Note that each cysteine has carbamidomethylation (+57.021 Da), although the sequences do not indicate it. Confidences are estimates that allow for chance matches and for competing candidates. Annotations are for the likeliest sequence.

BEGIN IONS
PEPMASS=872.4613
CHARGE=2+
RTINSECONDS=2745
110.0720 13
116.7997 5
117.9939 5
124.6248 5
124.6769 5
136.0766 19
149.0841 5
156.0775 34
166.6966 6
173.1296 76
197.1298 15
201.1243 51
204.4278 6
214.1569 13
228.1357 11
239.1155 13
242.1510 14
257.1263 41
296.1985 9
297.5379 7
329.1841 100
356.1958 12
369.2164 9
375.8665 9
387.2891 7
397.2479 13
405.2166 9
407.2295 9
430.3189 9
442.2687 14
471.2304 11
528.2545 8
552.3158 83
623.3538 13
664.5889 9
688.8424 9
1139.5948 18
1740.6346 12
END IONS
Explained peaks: immonium H (110.0720); immonium Y (136.0766); y1 (156.0775); a2 (173.1296); PV internal (197.1298); b2 (201.1243); QL-CO internal (214.1569); VQ internal (228.1357); y2-H2O (239.1155); QL internal (242.1510); y2 (257.1263); PVV internal (296.1985); b3 (329.1841); y3 (356.1958); PVVT internal (397.2479); QLY internal (405.2166); b4 (442.2687); y5 (552.3158); y6 (623.3538); y11 (1139.5948)
Suggested sequence: TVQLYGPTNFAPVVTH, very high
Mods: none; Formula: C81H122N20O23; Calculated mass: 1742.8992 Da; Explained intensity: 81%; Cleavages seen: 9 of 15; Protein match: Copine-5 (CPNE5, Q9HCH3); Position in protein: 425-440; Protein's organism: Homo sapiens

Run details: The sample derives from Homo sapiens. How were the ions fragmented? By HCD.